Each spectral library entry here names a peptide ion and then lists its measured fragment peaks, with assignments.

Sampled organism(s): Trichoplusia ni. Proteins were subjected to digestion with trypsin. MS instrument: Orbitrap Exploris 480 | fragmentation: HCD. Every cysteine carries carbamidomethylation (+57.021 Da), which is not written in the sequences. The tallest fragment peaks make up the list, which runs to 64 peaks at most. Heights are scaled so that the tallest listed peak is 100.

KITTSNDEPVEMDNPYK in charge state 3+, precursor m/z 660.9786
129.102	51	y1-H2O
131.570	11	?
147.113	24	y1
160.144	11	?
169.134	70	internal PV-CO
185.129	14	?
197.128	25	internal PV
215.102	15	?
254.902	10	?
276.155	15	?
317.110	12	internal SND
326.170	13	internal EPV
382.257	11	?
390.200	15	y3-NH3
407.229	42	y3
447.220	36	?
475.735	14	?
515.210	35	?
519.205	14	?
521.272	23	y4
546.288	35	?
546.755	22	y9^2
547.255	27	y9^2 isotope
636.297	12	y5
643.307	13	?
686.282	17	internal PVEMDN
760.382	59	b7
767.340	36	y6
861.425	21	a8
871.418	15	b8-H2O
879.375	17	?
879.684	11	?
889.428	64	b8
896.380	100	y7
995.449	37	y8
1092.502	48	y9
1257.577	12	?
1321.417	11	?
Estimated confidence: confident

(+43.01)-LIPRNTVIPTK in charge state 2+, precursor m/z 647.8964
120.081	10	?
127.087	12	?
129.102	43	a1
130.086	15	y1-NH3
136.076	35	?
145.061	5	?
147.113	34	y1
155.081	12	?
157.097	11	b1
171.113	12	?
181.097	5	?
199.108	19	?
230.150	8	y2-H2O
237.123	15	?
248.160	22	y2
258.145	5	?
270.181	5	b2
292.129	5	?
327.202	9	y3-H2O
345.213	91	y3
441.751	10	?
458.295	7	y4
485.269	10	?
499.265	17	?
513.309	6	y9^2
542.966	5	?
548.638	49	?
548.973	28	?
549.307	6	?
556.291	4	?
567.645	10	?
567.979	8	?
597.808	4	?
599.996	33	?
600.330	25	?
600.665	5	?
602.360	6	?
619.388	10	?
626.393	6	?
630.356	7	?
633.680	4	?
709.897	15	?
731.401	6	?
738.427	12	b6
745.416	10	?
758.410	5	?
765.412	14	?
773.928	22	?
786.918	8	?
794.488	5	?
809.500	9	a7
814.439	5	?
815.423	5	?
822.454	33	?
837.493	40	b7
842.453	5	?
850.964	65	?
879.579	6	?
899.492	6	?
907.576	11	?
922.582	61	a8
950.578	100	b8
1025.613	19	y9
1148.685	6	b10
Estimated confidence: probable

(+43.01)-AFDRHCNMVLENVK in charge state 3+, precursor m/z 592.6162
120.081	68	F immonium
129.102	50	y1-H2O
130.086	43	y1-NH3
133.043	24	C(cam) immonium
136.076	18	?
147.113	62	y1
186.124	15	?
191.118	9	?
228.171	8	y2-H2O
243.134	13	internal LE
246.180	17	y2
300.156	9	?
335.656	9	b5^2
357.177	19	internal LEN
360.225	19	y3
401.674	26	?
415.671	29	b6^2
427.188	17	?
428.250	8	?
451.190	28	?
456.246	12	internal VLEN
458.696	22	?
464.179	27	b7-NH3^2
472.693	100	b7^2
481.192	9	?
489.267	24	y4
516.713	22	?
524.218	17	?
524.718	18	?
529.292	10	?
529.705	9	b8-NH3^2
533.246	18	b4
538.212	73	b8^2
552.248	10	?
555.951	10	?
566.246	24	?
573.752	26	?
578.282	26	?
578.951	12	?
586.943	11	precursor-NH3^3
587.276	18	precursor-NH3^3 isotope
587.744	30	b9^2
602.351	67	y5
617.317	10	?
623.660	14	?
635.278	8	b10-H2O^2
635.779	18	b10-NH3^2
644.290	11	b10^2
653.285	11	b5-NH3
670.308	28	b5
687.315	10	?
701.420	37	y6
708.812	26	b11^2
744.332	12	?
749.852	9	?
758.872	9	?
831.402	15	y13^2
831.899	18	y13^2 isotope
946.506	9	y8
1033.436	9	?
1041.228	8	?
1157.480	8	b9-NH3
1174.494	9	b9
1175.492	9	b9 isotope
Estimated confidence: probable